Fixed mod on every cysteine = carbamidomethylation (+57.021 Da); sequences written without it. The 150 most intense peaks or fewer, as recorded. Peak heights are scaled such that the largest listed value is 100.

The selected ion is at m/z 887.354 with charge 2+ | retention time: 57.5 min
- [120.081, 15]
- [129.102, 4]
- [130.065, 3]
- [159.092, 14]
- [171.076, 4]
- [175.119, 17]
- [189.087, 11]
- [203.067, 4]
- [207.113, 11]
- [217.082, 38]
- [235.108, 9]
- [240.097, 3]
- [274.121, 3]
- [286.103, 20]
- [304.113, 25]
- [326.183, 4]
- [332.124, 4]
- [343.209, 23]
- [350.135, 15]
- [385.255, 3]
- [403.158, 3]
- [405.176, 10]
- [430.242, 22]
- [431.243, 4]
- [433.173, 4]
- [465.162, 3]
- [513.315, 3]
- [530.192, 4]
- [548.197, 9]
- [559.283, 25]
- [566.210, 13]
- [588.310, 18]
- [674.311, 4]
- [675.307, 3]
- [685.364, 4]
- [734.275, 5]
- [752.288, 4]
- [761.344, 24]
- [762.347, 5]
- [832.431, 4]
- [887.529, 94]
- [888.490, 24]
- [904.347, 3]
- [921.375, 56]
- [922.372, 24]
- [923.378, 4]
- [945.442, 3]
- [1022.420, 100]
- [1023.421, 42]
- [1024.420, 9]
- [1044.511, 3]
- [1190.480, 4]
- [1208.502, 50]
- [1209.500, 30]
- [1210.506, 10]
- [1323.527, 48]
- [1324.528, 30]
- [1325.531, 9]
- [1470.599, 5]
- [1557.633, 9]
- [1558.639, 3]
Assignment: TDSFDWTCSDESPAR, 99%
Modified residues: only the fixed ones
Molecular formula: C73H104N20O30S
Calculated mass: 1772.6948 Da
Explained intensity: 80%
Bonds covered: 12 of 14
Protein match: Pyruvate kinase (LOC101265671, A0A3Q7EDU1)
Residues: 460-474
Organism: Solanum lycopersicum
Measured neutral mass: 1772.693 Da
Stretches of unproven order: T1-D2, P13-A14
Peak annotations: 120.08 is Imm-F, 159.09 is Imm-W, 175.12 is y1+, 189.09 is a2+, 203.07 is DS internal, 207.11 is SF-CO internal, 217.08 is b2+, 235.11 is SF internal, 286.10 is b3-H2O+, 304.11 is b3+, 326.18 is y3-NH3+, 332.12 is DSF-H2O internal, 343.21 is y3+, 350.14 is DSF internal, 403.16 is DWT internal, 430.24 is y4+, 431.24 is y4+ M+1, 433.17 is b4-H2O+, 465.16 is DSFD internal, 548.20 is b5-H2O+, 559.28 is y5+, 566.21 is b5+, 674.31 is y6+, 734.28 is b6-H2O+, 752.29 is b6+, 761.34 is y7+, 762.35 is y7+ M+1, 904.35 is y8-NH3+, 921.38 is y8+, 922.37 is y8+ M+1, 923.38 is y8+ M+2, 1022.42 is y9+, 1023.42 is y9+ M+1, 1024.42 is y9+ M+2, 1190.48 is y10-H2O+, 1208.50 is y10+, 1209.50 is y10+ M+1, 1210.51 is y10+ M+2, 1323.53 is y11+, 1324.53 is y11+ M+1, 1325.53 is y11+ M+2, 1470.60 is y12+, 1557.63 is y13+, 1558.64 is y13+ M+1

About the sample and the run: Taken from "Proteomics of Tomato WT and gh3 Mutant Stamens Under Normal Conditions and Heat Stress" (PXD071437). The biological material was derived from Solanum lycopersicum. Stamens ground, lysed in SDT buffer, FASP tryptic digestion, nano-UPLC coupled to Q Exactive Plus orbitrap mass spectrometer. Proteins were proteolysed with trypsin.